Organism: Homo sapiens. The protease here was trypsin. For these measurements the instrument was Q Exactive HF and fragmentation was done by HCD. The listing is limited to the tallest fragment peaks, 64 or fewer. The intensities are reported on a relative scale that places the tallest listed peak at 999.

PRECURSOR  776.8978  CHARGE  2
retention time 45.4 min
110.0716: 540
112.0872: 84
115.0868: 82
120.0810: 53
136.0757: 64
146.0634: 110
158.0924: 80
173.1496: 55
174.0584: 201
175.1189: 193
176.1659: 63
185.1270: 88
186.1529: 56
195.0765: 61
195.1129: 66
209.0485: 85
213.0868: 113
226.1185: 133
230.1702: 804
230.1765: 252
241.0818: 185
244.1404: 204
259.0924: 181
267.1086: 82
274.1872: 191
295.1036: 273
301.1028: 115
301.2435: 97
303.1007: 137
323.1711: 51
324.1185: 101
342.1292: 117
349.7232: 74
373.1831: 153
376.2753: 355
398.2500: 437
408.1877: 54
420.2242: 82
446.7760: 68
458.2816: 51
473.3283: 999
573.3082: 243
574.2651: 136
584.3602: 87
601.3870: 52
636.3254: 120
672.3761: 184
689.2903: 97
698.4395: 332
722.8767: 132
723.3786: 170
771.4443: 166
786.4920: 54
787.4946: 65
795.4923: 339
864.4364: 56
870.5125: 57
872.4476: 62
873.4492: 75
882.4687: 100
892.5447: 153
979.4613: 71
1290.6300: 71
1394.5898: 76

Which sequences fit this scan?
[+42.0106]-MEETQPPPQPK[+229.1629] (prob. 99%)

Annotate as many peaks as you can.
473.33 [y2], 230.17 [intact tag], 398.25 [y5++], 376.28 [y1], 795.49 [y5], 698.44 [y4], 174.06 [b1], 892.54 [y6], 303.10 [b2], 146.06 [a1], 584.36 [y3-NH3], 420.22 [internal QPPP], 446.78 [y6++], 601.39 [y3], 323.17 [internal QPP]